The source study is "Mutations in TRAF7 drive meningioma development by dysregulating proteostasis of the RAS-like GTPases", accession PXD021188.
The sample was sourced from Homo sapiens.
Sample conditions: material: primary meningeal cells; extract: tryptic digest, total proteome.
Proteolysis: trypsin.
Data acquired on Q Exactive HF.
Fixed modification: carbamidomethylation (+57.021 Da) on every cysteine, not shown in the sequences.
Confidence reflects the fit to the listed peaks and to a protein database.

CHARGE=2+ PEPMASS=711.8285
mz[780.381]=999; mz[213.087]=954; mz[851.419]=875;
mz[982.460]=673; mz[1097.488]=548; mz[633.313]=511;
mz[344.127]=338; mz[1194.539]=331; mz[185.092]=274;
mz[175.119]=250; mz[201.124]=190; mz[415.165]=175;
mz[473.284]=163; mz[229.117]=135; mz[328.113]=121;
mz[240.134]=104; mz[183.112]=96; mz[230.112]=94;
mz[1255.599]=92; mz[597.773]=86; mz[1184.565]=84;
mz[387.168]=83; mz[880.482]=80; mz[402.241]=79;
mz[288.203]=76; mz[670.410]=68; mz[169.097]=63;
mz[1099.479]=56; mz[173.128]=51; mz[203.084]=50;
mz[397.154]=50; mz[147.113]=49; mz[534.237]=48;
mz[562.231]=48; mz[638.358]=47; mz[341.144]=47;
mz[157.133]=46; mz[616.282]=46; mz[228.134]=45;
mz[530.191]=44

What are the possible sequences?
LDPDMAFCANIR, 99%

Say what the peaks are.
  780.381 y6
  213.087 int. DP
  851.419 y7
  982.460 y8
  1097.488 y9
  633.313 y5
  344.127 int. PDM
  1194.539 y10
  185.092 int. DP-CO
  175.119 y1
  201.124 a2
  415.165 int. PDMA
  473.284 y4
  229.117 b2
  328.113 int. DPD
  597.773 y10++
  288.203 y2
  203.084 int. MA
  562.231 int. PDMAF
  616.282 y5-NH3
  228.134 int. NI

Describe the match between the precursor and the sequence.
Expected m/z 711.8289; deviation -0.5 ppm.

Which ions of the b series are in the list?
b2.

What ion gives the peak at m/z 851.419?
That peak, m/z 851.419, is y7: the last 7 residues (AFCANIR), charge 1+.